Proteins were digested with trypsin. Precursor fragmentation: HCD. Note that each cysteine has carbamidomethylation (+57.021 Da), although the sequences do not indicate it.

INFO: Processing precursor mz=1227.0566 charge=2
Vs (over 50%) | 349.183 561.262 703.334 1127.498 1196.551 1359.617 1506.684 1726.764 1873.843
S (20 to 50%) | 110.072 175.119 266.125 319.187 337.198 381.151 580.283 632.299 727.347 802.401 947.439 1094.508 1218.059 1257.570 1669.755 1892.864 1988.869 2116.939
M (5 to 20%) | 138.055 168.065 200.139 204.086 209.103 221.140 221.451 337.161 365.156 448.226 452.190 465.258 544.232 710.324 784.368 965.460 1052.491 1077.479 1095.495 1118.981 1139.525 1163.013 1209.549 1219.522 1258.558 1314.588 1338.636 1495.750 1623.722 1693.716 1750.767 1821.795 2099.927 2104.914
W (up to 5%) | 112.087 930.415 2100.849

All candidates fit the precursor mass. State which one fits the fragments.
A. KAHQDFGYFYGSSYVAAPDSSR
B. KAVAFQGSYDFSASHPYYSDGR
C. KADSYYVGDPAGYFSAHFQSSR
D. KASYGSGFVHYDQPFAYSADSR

A

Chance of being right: 99%
Fragment matches: 561.262 = y5, 349.183 = y3, 1196.551 = y12, 1127.498 = y20^2+, 1506.684 = y14, 1873.843 = y17, 1359.617 = y13, 1726.764 = y16, 703.334 = y7, 580.283 = b5, 632.299 = y6, 1988.869 = y18, 337.198 = b3, 947.439 = b8, 110.072 = imm. H, 1094.508 = b9, 727.347 = b6, 1218.059 = p-18^2+, 175.119 = y1, 266.125 = internal HQ, 319.187 = b3-18, 1669.755 = y15, 1257.570 = b10, 1892.864 = b17, 2116.939 = y19, 381.151 = internal HQD, 802.401 = y8, 209.103 = internal AH, 465.258 = b4, 784.368 = b7, 1821.795 = b16, 1052.491 = y10, 1139.525 = y11, 1163.013 = y21^2+, 544.232 = y5-17, 448.226 = b4-17, 965.460 = y9, 1750.767 = b15, 710.324 = b6-17, 1077.479 = b9-17, 1118.981 = y20-17^2+, 200.139 = b2, 337.161 = internal AHQ, 452.190 = internal AHQD, 2099.927 = y19-17, 1314.588 = b11, 2104.914 = b19, 930.415 = b8-17, 112.087 = imm. R-17